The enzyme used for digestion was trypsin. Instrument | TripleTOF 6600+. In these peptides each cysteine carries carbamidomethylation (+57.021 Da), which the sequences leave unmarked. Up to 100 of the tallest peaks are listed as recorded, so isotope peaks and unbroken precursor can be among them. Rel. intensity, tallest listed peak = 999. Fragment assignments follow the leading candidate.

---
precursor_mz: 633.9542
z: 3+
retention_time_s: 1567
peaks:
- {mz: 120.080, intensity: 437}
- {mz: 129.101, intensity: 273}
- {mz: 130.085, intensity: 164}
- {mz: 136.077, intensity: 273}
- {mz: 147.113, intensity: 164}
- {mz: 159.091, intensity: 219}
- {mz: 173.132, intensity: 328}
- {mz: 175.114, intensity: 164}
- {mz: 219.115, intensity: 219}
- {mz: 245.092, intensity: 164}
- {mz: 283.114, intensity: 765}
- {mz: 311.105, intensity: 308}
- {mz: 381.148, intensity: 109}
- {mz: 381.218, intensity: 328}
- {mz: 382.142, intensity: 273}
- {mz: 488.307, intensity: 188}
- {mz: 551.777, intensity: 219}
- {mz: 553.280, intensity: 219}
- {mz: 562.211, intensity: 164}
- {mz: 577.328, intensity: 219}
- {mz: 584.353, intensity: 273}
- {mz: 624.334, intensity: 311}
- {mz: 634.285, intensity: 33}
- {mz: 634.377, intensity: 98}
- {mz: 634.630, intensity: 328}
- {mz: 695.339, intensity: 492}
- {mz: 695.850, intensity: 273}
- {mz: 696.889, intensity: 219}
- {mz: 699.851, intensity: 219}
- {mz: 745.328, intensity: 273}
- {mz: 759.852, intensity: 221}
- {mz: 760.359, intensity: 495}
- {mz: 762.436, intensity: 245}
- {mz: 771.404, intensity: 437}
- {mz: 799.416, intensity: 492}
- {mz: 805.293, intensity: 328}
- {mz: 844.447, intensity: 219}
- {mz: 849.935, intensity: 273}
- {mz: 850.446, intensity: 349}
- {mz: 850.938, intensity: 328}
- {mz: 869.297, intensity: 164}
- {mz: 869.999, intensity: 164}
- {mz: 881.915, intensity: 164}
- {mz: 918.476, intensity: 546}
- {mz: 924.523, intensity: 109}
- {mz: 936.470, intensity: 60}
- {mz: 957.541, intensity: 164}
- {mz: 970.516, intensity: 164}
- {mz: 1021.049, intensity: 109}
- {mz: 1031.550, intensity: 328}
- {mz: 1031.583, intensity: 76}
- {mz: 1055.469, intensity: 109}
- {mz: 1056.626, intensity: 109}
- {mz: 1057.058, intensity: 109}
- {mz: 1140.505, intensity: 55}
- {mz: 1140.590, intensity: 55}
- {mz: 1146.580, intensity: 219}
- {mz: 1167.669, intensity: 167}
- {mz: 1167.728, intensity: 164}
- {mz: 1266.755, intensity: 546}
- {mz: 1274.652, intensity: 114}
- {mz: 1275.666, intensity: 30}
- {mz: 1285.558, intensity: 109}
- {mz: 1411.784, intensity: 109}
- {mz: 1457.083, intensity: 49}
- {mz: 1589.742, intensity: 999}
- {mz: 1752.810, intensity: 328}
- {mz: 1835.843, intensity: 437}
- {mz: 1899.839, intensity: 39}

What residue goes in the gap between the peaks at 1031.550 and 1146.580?
The peaks are 115.030 apart, matching aspartate (D) with residue mass 115.027.

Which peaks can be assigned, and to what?
147.113 = y1+, 381.218 = y3+, 624.334 = y5+, 771.404 = y6+, 918.476 = y7+, 1031.550 = y8+, 1146.580 = y9+, 1274.652 = y10+, 695.339 = y11++, 759.852 = y12++, 1589.742 = y13+, 1752.810 = y14+, 311.105 = b2+, 382.142 = b3+, 869.297 = b7+, 129.101 = y1-H2O+, 130.085 = y1-NH3+, 562.211 = b5-CH4SO+, 805.293 = b7-CH4SO+, 283.114 = a2+, 1899.839 = p+, 120.080 = imm. F, 136.077 = imm. Y, 1275.666 = y10+ isotope

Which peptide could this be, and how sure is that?
M[+15.9949]YAEDQDLFFKDFSK
Conf.: 99%

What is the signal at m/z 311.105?
Identity of m/z 311.105: b2+ - the first 2 residues (MY), charge 1+.